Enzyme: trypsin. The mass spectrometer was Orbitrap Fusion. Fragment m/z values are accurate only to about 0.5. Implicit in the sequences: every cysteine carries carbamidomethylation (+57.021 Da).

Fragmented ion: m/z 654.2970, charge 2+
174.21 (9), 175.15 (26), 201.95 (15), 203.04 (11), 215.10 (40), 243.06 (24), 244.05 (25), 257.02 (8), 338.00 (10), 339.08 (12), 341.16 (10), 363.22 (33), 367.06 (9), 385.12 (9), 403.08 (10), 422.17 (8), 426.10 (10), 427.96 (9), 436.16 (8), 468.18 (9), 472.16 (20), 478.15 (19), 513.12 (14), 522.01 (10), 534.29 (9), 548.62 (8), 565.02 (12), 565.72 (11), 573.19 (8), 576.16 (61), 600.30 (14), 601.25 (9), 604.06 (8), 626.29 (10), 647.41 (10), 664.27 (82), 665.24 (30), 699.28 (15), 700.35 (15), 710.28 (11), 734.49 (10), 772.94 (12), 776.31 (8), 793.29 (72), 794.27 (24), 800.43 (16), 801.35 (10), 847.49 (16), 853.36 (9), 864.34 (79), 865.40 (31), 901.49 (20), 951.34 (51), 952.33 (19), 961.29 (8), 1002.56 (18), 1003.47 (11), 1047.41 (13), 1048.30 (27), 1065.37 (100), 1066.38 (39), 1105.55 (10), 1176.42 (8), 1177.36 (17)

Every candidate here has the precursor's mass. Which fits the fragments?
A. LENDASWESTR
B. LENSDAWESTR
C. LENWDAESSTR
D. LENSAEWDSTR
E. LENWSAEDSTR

(D)

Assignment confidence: 99%
Fragment assignments: y1+ at 175.15, a2+ at 215.10, b2+ at 243.06, b3-H2O+ at 339.08, y3+ at 363.22, b4-H2O+ at 426.10, y4+ at 478.15, b6-H2O+ at 626.29, y5+ at 664.27, y5+ 13C at 665.24, y6-NH3+ at 776.31, y6+ at 793.29, y6+ 13C at 794.27, y7+ at 864.34, y7+ 13C at 865.40, y8+ at 951.34, y8+ 13C at 952.33, y9-H2O+ at 1047.41, y9+ at 1065.37, y9+ 13C at 1066.38, y10-H2O+ at 1176.42